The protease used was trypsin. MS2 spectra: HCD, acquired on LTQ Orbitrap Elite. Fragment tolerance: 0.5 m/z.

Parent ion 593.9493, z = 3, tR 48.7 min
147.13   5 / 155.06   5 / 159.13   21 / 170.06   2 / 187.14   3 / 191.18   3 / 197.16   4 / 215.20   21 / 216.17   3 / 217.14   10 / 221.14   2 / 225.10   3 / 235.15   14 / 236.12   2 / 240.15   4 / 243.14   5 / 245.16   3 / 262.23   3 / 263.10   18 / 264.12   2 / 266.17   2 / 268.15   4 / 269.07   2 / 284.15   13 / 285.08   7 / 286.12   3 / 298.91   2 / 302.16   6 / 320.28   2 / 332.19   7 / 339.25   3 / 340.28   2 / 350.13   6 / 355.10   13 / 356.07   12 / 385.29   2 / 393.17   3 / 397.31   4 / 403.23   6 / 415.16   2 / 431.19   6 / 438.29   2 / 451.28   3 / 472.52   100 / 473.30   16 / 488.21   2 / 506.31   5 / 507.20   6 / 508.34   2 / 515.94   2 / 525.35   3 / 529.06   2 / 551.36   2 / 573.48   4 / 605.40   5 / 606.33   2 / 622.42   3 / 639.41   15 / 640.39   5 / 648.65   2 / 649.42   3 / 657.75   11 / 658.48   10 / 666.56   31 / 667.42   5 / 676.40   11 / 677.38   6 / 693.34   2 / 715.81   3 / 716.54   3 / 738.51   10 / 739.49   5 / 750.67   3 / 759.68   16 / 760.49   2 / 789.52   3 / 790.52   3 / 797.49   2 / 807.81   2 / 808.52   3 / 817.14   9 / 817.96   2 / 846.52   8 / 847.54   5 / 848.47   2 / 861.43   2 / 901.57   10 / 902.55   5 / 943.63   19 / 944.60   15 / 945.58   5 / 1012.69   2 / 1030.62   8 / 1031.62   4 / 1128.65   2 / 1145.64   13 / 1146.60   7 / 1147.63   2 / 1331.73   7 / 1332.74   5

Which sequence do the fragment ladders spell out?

The precursor, m/z 593.9493 with charge state 3+, has neutral mass 1778.826 Da.

In the y series, reading runs from the C-terminus and begins at water plus a proton (19.018):
y1 147.13: +128.11 = K/Q
y2 284.15: +137.02 = H
y3 397.31: +113.16 = L/I
y4 525.35: +128.04 = K/Q
y5 639.41: +114.06 = N
y6 738.51: +99.10 = V
y7 901.57: +163.06 = Y
y8 1030.62: +129.05 = E
y9 1145.64: +115.02 = D
y10 1331.73: +186.09 = W
Spacing between the final y ion and MH+: 448.10 = a gap of unknown composition

The b series is read from the N-terminus and starts from a proton (1.007):
b2 263.10: +262.09 = a gap that may be D + F, or D + M(+15.99), or M + M, or V + Y (this step gives no order)
b3 350.13: +87.03 = S

From b 350.13, y 1331.73 and the neutral mass: 98.98 = V

What the steps support is <262.09>SVWDEYVN(K/Q)LH(K/Q); they leave the rest open. Read L as L or I.

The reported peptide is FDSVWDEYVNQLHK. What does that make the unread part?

262.09 = FD (calculated 262.095)
Whole peptide: calculated 1778.826 Da, measured 1778.826.

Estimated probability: 99%
Fragment matches: 666.56 y10++ | 159.13 W immonium | 263.10 b2+ | 759.68 y12++ | 639.41 y5+ | 235.15 a2+ | 1145.64 y9+ | 284.15 y2+ | 738.51 y6+ | 901.57 y7+ | 817.14 y13++ | 1030.62 y8+ | 332.19 b3-H2O+ | 1146.60 y9+ iso1 | 1331.73 y10+ | 350.13 b3+ | 902.55 y7+ iso1 | 147.13 y1+ | 640.39 y5+ iso1 | 739.49 y6+ iso1 | 1332.74 y10+ iso1 | 573.48 y9++ | 1031.62 y8+ iso1 | 397.31 y3+ | 451.28 y7++ | 525.35 y4+ | 622.42 y5-NH3+ | 245.16 b2-H2O+ | 515.94 y8++